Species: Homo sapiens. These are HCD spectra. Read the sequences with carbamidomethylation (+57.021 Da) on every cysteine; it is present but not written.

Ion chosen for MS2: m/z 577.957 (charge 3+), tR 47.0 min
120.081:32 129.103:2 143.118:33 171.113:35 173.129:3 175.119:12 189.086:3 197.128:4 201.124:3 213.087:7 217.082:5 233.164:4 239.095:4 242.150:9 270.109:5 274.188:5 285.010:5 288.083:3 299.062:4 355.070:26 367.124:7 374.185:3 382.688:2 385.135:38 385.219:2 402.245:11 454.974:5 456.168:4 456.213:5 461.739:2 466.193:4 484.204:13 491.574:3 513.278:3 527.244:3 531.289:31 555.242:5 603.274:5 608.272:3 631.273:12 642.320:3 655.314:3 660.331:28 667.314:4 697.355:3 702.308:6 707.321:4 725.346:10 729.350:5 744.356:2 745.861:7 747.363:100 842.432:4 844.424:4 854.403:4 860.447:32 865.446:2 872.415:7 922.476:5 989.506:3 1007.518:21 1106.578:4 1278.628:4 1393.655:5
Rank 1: GLAPDGDVFLSEEQVR [confident, 99%]
Chemical formula: C75H118N20O27 | Intensity explained: 81% | Bonds covered: 13 of 15 | Taxon: Homo sapiens | Stretches of unproven order: G1-L2, G6-D7
Fragment matches:
175.119	y(1)
274.188	y(2)
402.245	y(3)
531.289	y(4)
660.331	y(5)
747.363	y(6)
374.185	y(6)(2+)
860.447	y(7)
1007.518	y(8)
1106.578	y(9)
1278.628	y(11)
1393.655	y(12)
745.861	y(13)(2+)
171.113	b(2)
242.150	b(3)
725.346	b(8)
872.415	b(9)
385.219	y(3)-NH3
513.278	y(4)-H2O
642.320	y(5)-H2O
729.350	y(6)-H2O
842.432	y(7)-H2O
989.506	y(8)-H2O
608.272	b(7)-H2O
854.403	b(9)-H2O
143.118	a(2)
697.355	a(8)
844.424	a(9)
173.129	internal LS-CO
189.086	internal SE-CO
201.124	internal LS
213.087	internal PD
217.082	internal SE
270.109	internal PDG
288.083	internal DGD
385.135	internal PDGD
484.204	internal PDGDV
631.273	internal PDGDVF
120.081	Imm-F